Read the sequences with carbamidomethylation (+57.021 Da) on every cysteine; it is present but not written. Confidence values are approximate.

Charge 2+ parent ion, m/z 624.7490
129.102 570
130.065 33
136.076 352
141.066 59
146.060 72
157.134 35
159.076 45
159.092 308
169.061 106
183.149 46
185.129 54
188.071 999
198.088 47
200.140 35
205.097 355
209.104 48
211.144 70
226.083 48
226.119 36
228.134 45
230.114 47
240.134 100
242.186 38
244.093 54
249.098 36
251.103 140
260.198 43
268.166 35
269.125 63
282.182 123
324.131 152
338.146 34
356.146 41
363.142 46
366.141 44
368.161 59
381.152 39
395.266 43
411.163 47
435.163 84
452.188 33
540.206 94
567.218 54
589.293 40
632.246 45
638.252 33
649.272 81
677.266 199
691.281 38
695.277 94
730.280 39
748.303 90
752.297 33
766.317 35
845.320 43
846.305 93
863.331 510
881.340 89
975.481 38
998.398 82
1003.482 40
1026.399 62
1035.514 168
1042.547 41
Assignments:
y1	205.097
y2	368.161
y5	691.281
b3	244.093
b7	695.277
b8	766.317
b9	881.340
b2-H2O	169.061
b3-H2O	226.083
b5-H2O	411.163
b6-H2O	540.206
b7-H2O	677.266
b8-H2O	748.303
b9-H2O	863.331
b10-H2O	1026.399
a2	159.076
int HAD	324.131
int EHA	338.146
int NEH-H2O	363.142
int NEH	381.152
int ANEH	452.188
Imm-Y	136.076
Imm-W	159.092
Best candidate: EGGANEHADYW
Chance of being right: 99%
PTMs: none
Chemical formula: C54H69N15O20
Precursor mass error: -0.7 ppm
Share of listed intensity explained: 43%
Cleavages seen: 6 of 10
Observed mass: 1247.483 Da

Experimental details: Sample from Caenorhabditis elegans. Experimental condition: strain: syp-4::ha(ie29); gfp::cosa-1(meIs8); genotype: HA-tagged SYP-4, GFP-tagged COSA-1; material: meiotic nuclei from germline; time: young adult (48 hours after L1); medium: peptone-enriched nematode growth medium with E. coli OP50; treatment: bait: anti-HA antibody (SYP-4::HA); extract: anti-HA immunoprecipitation, in-gel digestion. Protease for the digest: chymotrypsin.